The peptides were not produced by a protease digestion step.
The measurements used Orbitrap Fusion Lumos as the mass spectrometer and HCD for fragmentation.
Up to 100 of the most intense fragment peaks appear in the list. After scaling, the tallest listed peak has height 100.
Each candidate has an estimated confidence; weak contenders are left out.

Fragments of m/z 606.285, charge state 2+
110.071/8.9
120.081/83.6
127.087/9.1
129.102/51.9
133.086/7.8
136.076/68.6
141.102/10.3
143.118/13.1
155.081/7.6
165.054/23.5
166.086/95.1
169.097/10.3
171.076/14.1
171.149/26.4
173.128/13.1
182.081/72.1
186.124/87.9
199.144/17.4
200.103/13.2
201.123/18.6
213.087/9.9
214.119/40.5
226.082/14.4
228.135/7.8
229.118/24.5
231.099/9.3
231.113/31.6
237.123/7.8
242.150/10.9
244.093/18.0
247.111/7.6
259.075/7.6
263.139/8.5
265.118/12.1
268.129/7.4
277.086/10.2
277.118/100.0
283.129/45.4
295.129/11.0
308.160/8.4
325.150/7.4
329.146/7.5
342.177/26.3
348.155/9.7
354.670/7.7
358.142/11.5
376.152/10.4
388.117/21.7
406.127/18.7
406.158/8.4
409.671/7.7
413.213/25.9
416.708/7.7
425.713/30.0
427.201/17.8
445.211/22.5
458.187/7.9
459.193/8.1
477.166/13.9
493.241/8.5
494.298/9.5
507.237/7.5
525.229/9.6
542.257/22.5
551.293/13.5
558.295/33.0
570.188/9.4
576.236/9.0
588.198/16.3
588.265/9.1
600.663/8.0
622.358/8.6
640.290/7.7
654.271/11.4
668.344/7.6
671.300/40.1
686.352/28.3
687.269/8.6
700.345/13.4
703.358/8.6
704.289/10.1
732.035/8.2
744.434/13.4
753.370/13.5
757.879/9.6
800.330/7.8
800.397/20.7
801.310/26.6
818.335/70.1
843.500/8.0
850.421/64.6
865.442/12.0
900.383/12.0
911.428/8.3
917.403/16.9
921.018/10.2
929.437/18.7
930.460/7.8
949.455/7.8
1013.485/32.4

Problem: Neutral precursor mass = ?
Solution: From (m/z − 1.00728) × 2 we get 1210.555 Da.

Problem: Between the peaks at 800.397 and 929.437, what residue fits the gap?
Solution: The residue matching the gap of 129.040 is glutamate (E), residue mass 129.043.

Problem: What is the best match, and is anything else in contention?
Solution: M[Oxidation]PSILQNETY (confidence 0.99)

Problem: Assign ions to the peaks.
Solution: 182.081 y1 +Y | 283.129 y2 +T | 654.271 y5 +QNE | 445.211 b4 | 558.295 b5 +L | 686.352 b6 +Q | 800.397 b7 +N | 929.437 b8 +E | 265.118 y2-H2O | 949.455 y8-H2O | 268.129 b3-CH4SO | 427.201 b4-H2O | 494.298 b5-CH4SO | 622.358 b6-CH4SO | 668.344 b6-H2O | 865.442 b8-CH4SO | 911.428 b8-H2O | 136.076 imm. Y
Apparently also in the isolation window: NVQAEEM[Oxidation]VEF/2 at m/z 606.27, with 166.086 y1 | 214.119 b2 | 295.129 y2 | 342.177 b3 | 413.213 b4 | 542.257 b5 | 671.300 b6 | 818.335 b7 | 917.403 b8